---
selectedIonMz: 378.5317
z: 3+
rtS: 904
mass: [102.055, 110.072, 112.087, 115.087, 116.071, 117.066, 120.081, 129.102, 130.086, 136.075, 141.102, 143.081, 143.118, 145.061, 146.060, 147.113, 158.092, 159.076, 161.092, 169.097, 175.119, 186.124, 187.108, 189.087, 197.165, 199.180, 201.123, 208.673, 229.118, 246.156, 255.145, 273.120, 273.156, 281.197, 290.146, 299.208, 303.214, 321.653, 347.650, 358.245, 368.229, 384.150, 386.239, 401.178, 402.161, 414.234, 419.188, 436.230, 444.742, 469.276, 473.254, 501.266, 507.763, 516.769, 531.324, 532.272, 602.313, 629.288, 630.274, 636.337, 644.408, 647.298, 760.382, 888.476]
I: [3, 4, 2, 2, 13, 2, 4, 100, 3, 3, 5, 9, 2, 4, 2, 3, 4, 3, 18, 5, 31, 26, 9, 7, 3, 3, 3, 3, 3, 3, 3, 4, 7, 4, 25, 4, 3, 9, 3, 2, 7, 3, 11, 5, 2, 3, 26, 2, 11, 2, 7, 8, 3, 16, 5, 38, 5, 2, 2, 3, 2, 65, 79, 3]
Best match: TSGKLDIEDR
ID confidence: very strong
Not ruled out: none close
Mass error: +0.8 ppm; Backbone bonds with an ion: 9 of 9; Protein: Titin (TTN, Q8WZ42); Protein positions: 13023-13032; Precursor neutral mass: 1132.573 Da
Peaks accounted for: 102.06 -> immonium E, 112.09 -> immonium R-NH3, 117.07 -> int. SG-CO, 145.06 -> int. SG, 158.09 -> y1-NH3, 161.09 -> a2, 175.12 -> y1, 186.12 -> int. GK, 189.09 -> b2, 201.12 -> int. LD-CO, 229.12 -> int. LD, 255.15 -> int. SGK-H2O, 273.12 -> y2-NH3, 273.16 -> int. SGK, 290.15 -> y2, 299.21 -> int. GKL, 386.24 -> int. SGKL, 401.18 -> y3-H2O, 402.16 -> y3-NH3, 414.23 -> int. GKLD, 419.19 -> y3, 436.23 -> y7-NH3++, 444.74 -> y7++, 469.28 -> b5-H2O, 473.25 -> y8++, 507.76 -> y9-H2O++, 516.77 -> y9++, 532.27 -> y4, 602.31 -> b6, 629.29 -> y5-H2O, 630.27 -> y5-NH3, 647.30 -> y5, 760.38 -> y6, 888.48 -> y7

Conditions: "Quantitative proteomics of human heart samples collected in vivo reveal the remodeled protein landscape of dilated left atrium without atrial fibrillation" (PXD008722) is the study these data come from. Source species: Homo sapiens. Sample details: material: right atrium biopsy; clinical group: mitral valve regurgitation; fraction: 7. enzyme=trypsin. Spectra were acquired by HCD fragmentation; the instrument was Q Exactive.